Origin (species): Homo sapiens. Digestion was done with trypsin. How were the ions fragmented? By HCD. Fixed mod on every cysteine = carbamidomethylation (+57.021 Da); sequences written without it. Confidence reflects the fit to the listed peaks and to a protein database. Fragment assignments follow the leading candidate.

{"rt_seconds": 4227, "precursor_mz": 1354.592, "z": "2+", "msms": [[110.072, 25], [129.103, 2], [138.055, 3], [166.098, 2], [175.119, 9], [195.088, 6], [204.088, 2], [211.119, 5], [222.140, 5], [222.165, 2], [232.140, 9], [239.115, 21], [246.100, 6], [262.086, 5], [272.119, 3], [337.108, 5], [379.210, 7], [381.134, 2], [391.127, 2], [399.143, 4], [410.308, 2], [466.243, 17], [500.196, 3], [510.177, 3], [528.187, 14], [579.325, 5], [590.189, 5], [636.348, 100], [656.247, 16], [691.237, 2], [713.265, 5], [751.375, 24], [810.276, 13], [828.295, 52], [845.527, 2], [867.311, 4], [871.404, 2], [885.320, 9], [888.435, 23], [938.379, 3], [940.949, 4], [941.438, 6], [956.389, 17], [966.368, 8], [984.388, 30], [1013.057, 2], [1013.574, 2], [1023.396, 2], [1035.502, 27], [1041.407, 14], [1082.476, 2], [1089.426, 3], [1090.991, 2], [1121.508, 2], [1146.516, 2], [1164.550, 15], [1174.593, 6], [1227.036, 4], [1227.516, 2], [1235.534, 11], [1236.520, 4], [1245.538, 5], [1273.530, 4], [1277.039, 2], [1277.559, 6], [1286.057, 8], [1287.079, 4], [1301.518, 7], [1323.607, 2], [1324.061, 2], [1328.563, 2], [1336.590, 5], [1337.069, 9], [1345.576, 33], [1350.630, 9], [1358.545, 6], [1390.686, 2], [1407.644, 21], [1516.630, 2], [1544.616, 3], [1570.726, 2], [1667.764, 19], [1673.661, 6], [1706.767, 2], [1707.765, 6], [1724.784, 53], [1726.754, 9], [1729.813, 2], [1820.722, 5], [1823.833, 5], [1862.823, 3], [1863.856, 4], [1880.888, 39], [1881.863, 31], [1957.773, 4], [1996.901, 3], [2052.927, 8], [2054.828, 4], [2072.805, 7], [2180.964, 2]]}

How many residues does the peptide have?
Residues: 24.

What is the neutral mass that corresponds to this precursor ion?
2707.169 Da, i.e. (m/z − 1.00728) × 2.

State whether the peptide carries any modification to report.
No reportable modification.

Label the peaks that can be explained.
| m/z | ion |
|---|---|
| 110.072 | immonium H |
| 175.119 | y1 |
| 211.119 | a2 |
| 232.140 | y2 |
| 239.115 | b2 |
| 262.086 | int(TC) |
| 379.210 | y3 |
| 381.134 | b3-H2O |
| 391.127 | int(TCE) |
| 399.143 | b3 |
| 466.243 | y4 |
| 500.196 | a4 |
| 510.177 | b4-H2O |
| 528.187 | b4 |
| 579.325 | y5 |
| 636.348 | y6 |
| 656.247 | b5 |
| 713.265 | b6 |
| 751.375 | y7 |
| 810.276 | b7-H2O |
| 828.295 | b7 |
| 867.311 | b8-H2O |
| 871.404 | y8-NH3 |
| 885.320 | b8 |
| 888.435 | y8 |
| 940.949 | y17²⁺ |
| 956.389 | a9 |
| 966.368 | b9-H2O |
| 984.388 | b9 |
| 1023.396 | b10-H2O |
| 1035.502 | y9 |
| 1041.407 | b10 |
| 1082.476 | y20-NH3²⁺ |
| 1090.991 | y20²⁺ |
| 1146.516 | y10-H2O |
| 1164.550 | y10 |
| 1227.036 | y22-NH3²⁺ |
| 1235.534 | y22²⁺ |
| 1273.530 | a12 |
| 1277.039 | y23-H2O²⁺ |
| 1277.559 | y23-NH3²⁺ |
| 1286.057 | y23²⁺ |
| 1301.518 | b12 |
| 1345.576 | prec-H2O²⁺ |
| 1350.630 | y11 |
| 1358.545 | b13 |
| 1407.644 | y12 |
| 1516.630 | a14 |
| 1544.616 | b14 |
| 1570.726 | y13 |
| 1667.764 | y14 |
| 1673.661 | b15 |
| 1706.767 | y15-H2O |
| 1707.765 | y15-NH3 |
| 1724.784 | y15 |
| 1820.722 | b16 |
| 1823.833 | y16 |
| 1863.856 | y17-NH3 |
| 1880.888 | y17 |
| 1957.773 | b17 |
| 2052.927 | y19 |
| 2054.828 | b18-H2O |
| 2072.805 | b18 |
| 2180.964 | y20 |

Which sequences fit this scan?
HTCEQGDGVGPYGWEFHDGLSFGR
Certainty: highly likely
Competing matches: none

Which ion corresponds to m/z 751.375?
m/z 751.375: y7, the last 7 residues (DGLSFGR), charge 1+.